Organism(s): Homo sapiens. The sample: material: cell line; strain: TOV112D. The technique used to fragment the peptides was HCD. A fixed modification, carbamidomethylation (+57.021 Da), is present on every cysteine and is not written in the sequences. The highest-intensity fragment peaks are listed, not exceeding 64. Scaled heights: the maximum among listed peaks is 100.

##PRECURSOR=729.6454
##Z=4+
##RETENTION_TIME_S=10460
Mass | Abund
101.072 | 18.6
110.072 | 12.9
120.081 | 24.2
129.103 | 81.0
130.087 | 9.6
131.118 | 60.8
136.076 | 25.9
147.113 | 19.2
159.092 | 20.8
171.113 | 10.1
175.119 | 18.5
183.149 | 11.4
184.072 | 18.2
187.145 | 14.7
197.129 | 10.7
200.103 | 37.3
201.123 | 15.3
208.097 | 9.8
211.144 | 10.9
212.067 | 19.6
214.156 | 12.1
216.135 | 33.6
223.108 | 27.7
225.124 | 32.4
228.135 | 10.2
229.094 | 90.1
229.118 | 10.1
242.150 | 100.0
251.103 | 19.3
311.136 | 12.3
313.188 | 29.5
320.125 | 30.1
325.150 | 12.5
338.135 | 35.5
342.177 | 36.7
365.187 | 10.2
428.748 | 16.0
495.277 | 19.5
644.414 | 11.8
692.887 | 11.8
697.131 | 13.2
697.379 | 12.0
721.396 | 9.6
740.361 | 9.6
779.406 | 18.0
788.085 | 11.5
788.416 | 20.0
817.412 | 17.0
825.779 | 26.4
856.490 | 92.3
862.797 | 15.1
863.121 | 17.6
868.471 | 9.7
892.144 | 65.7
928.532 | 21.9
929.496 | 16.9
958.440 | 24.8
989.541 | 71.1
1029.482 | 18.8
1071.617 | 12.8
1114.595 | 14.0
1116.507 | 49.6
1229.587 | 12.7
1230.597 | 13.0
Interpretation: LQAQIQEQHVQIDVDVSKPDLTAALR [0.90]
Modified residues: none; Molecular formula: C126H211N37O42; Theoretical neutral mass: 2914.5512 Da; Bonds covered: 8 of 25; Protein match: Vimentin (VIM, P08670); Position in protein: 245-270; Organism: Homo sapiens; Precursor neutral mass: 2914.552 Da; Order not shown by the fragments: L1-Q2, Q6-V16, S17-K18, P19-D20, L21-L25
Marked peaks: b2 at 242.15, y8 at 856.49, y24+++ at 892.14, b2-NH3 at 225.12, b3 at 313.19, y22+++ at 825.78, y21+++ isotope at 788.42, imm Q at 101.07, y1 at 175.12, y8++ at 428.75, imm H at 110.07, y10 at 1071.62, a2 at 214.16, y6 at 644.41, y21+++ at 788.09, y23+++ at 868.47